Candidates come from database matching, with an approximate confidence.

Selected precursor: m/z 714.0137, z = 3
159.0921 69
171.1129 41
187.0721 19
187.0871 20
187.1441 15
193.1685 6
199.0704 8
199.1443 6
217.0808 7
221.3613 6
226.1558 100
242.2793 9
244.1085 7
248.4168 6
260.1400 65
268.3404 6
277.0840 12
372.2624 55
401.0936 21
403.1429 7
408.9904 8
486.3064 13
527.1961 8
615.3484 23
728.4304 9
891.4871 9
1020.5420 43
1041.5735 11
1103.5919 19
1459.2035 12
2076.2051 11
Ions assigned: 372.2624 is y3 +PKK, 486.3064 is y4 +N, 615.3484 is y5 +E, 728.4304 is y6 +L, 891.4871 is y7 +Y, 1020.5420 is y8 +E, 171.1129 is b2 +GI, 187.0721 is int(GE), 199.0704 is int(DT-H2O), 217.0808 is int(DT), 226.1558 is int(PK), 244.1085 is int(WG), 277.0840 is int(M(ox)E), 159.0921 is immonium W
Top candidate: GITWGEDTLM(ox)EYLENPKK
Estimated confidence: probable, 90%
Mods: oxidation on M10
Molecular formula: C95H146N22O32S
Calculated mass: 2139.0194 Da
Error: -0.1 ppm
Intensity explained: 64%
Bond coverage: 7 of 17
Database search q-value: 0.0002
From protein: Cytochrome c, somatic (Cycs, P62897)
Residues: 57-74
Protein's organism: Mus musculus
Order not shown by the fragments: G1-I2, T3-M10, P16-K18

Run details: The sample analysed here came from Mus musculus. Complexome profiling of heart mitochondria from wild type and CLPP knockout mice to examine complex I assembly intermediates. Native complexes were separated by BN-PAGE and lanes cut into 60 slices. Experimental condition: material: heart mitochondria; extract: digitonin, BN-PAGE gel slices. The protease here was trypsin. The instrument was Q Exactive. Fragment m/z values are singly charged equivalents where a charge could be assigned, and as recorded otherwise.